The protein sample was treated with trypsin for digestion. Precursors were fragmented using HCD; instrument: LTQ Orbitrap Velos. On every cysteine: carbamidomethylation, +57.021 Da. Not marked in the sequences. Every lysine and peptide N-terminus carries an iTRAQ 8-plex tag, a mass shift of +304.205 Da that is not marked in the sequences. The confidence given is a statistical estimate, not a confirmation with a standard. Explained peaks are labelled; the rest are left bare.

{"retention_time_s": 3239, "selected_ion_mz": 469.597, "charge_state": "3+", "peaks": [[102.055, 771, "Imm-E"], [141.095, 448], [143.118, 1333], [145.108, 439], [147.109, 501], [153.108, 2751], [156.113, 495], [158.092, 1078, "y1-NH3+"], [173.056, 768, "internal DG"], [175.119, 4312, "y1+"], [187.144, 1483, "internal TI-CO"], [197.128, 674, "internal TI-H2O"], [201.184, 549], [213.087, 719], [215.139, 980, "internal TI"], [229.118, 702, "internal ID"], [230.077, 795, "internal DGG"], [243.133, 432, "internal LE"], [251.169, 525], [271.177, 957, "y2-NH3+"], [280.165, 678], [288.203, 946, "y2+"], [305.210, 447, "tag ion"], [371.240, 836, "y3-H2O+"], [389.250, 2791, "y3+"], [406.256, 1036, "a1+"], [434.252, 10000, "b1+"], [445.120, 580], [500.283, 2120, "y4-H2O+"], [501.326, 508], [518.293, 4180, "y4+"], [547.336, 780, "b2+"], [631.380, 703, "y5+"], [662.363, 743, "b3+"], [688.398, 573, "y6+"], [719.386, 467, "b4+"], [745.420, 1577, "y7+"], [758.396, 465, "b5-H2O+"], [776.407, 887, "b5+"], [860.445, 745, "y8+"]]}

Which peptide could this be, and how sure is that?
EIDGGLETIR
Certainty: confident

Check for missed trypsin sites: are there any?
Zero.

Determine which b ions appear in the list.
b1, b2, b3, b4 and b5.

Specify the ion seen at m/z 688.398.
For m/z 688.398, the assignment is y6+: the last 6 residues (GLETIR), charge 1+.